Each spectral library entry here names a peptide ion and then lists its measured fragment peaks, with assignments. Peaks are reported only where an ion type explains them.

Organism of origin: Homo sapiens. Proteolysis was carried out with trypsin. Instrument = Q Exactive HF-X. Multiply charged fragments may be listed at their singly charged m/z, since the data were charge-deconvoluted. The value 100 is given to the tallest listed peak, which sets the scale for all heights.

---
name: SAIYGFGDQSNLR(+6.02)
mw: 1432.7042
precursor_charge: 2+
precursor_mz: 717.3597
mzs: [216.0977, 221.0931, 244.1645, 272.1607, 471.7392, 495.2972, 623.3589, 738.3833, 795.4068, 925.4504, 942.4759, 999.4962, 1000.5161, 1001.5035, 1162.5598]
intensities: [6, 4, 7, 31, 6, 6, 33, 14, 62, 5, 39, 98, 28, 5, 100]
assignment: ["int(QS)", "int(YG)", "a3", "b3", "y8++", "y4", "y5", "y6", "y7", "y8-NH3", "y8", "y9", "y9 isotope", "y9 2nd isotope", "y10"]
Assignment confidence: 99%

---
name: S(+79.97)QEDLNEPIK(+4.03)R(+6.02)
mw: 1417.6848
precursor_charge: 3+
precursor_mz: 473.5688
mzs: [313.2581, 317.7185, 327.1300, 373.1370, 383.7457, 426.3440, 523.3961, 652.4366, 749.4555, 766.4812, 879.5687, 994.5898, 1105.6243, 1123.6334, 1233.6696]
intensities: [8, 10, 6, 6, 10, 8, 100, 16, 10, 29, 25, 33, 36, 25, 26]
assignment: ["y2", "y5-H2O++", "b3-H3PO4", "int(QED)", "y6++", "y3", "y4", "y5", "y6-NH3", "y6", "y7", "y8", "y9-H2O", "y9", "y10-H2O"]
Assignment confidence: 99%